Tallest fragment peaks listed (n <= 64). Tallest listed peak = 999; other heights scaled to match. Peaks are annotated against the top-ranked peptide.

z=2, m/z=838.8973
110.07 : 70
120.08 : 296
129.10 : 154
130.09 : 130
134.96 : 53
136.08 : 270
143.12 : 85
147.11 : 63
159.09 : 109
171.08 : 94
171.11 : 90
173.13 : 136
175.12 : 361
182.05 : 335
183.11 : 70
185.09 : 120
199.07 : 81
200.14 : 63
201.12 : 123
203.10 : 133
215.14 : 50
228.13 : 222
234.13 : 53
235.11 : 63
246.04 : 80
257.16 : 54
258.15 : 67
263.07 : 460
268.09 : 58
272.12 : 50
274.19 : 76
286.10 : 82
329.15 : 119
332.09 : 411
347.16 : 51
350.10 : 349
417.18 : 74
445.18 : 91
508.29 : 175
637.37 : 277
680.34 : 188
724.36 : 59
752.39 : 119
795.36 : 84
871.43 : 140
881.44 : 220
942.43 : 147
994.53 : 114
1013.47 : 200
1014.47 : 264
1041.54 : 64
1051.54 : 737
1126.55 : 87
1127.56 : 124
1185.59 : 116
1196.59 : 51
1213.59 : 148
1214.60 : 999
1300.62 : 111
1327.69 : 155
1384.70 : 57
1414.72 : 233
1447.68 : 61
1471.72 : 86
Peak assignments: 1214.60 (y10) | 1051.54 (y9) | 263.07 (b2) | 332.09 (b3-18) | 175.12 (y1) | 350.10 (b3) | 637.37 (y5) | 136.08 (immonium Y) | 1414.72 (y12) | 881.44 (y7) | 1327.69 (y11) | 173.13 (SL-28 internal) | 201.12 (SL internal) | 752.39 (y6) | 994.53 (y8) | 445.18 (b4-18) | 171.11 (GL internal) | 143.12 (GL-28 internal) | 286.10 (b3-64) | 199.07 (b2-64) | 274.19 (y2) | 183.11 (SL-18 internal) | 257.16 (y2-17) | 1196.59 (y10-18)
Peptide: DM(ox)SLYGLEDYTVVR [very high]
Mods: oxidation on M2 | Chemical formula: C73H113N17O26S | Error: +2.2 ppm | Explained intensity: 55% | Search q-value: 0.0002

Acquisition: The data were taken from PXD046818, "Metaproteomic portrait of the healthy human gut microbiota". Sample conditions: organism: human gut metagenome; material: feces; clinical group: healthy. Protein digestion was performed with trypsin. Which instrument and fragmentation? orbitrap and HCD.